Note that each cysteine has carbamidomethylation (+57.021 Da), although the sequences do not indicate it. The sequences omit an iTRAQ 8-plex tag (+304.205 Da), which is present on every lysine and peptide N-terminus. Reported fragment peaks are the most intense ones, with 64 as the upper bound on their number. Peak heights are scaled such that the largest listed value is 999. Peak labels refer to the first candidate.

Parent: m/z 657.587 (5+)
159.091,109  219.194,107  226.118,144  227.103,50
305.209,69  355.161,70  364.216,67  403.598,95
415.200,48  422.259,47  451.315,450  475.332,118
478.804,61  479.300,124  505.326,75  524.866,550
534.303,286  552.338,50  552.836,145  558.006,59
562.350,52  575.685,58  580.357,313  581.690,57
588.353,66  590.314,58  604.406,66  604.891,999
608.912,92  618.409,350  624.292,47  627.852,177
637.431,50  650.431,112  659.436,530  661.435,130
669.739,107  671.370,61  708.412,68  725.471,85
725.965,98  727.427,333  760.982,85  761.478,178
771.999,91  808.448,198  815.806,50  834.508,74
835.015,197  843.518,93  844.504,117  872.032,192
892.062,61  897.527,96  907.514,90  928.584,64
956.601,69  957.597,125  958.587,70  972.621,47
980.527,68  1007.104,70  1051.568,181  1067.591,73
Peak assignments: 305.209 tag ion; 355.161 internal PQE; 364.216 y3²⁺; 415.200 internal PLM(ox)G; 451.315 y1; 475.332 b3²⁺; 524.866 b4²⁺; 562.350 y2-H2O; 580.357 y2; 608.912 b6²⁺; 624.292 internal PATPQE; 627.852 y8²⁺; 650.431 b7-H2O²⁺; 659.436 b7²⁺; 671.370 y9²⁺; 727.427 y3; 771.999 b9²⁺; 872.032 b11²⁺; 897.527 y5; 928.584 b12²⁺; 1007.104 b14-NH3²⁺
Assignment: VLKVPATPQEALSSPLM(ox)GLFEK [very high, 99%]
Molecular formula: C129[13C]21H251N34[15N]3O41S
Theoretical neutral mass: 3282.9030 Da
Matched intensity: 40%
Bond coverage: 13 of 21
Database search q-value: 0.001
Source protein: Rab GDP dissociation inhibitor (PTTT1_LOCUS21044, A0A8J9S678)
Position in protein: 118-139
Protein's organism: Phaeodactylum tricornutum
Order not shown by the fragments: V1-K3, P5-A6, P8-Q9, E10-A11, P15-M17, G18-L19

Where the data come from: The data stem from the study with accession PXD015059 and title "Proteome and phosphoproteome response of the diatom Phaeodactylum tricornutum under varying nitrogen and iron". The sample was sourced from Phaeodactylum tricornutum. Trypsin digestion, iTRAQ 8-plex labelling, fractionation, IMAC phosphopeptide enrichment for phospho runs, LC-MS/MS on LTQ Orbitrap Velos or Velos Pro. Sample conditions: material: cells. Protein cleavage by trypsin. The spectra were recorded on LTQ Orbitrap Velos.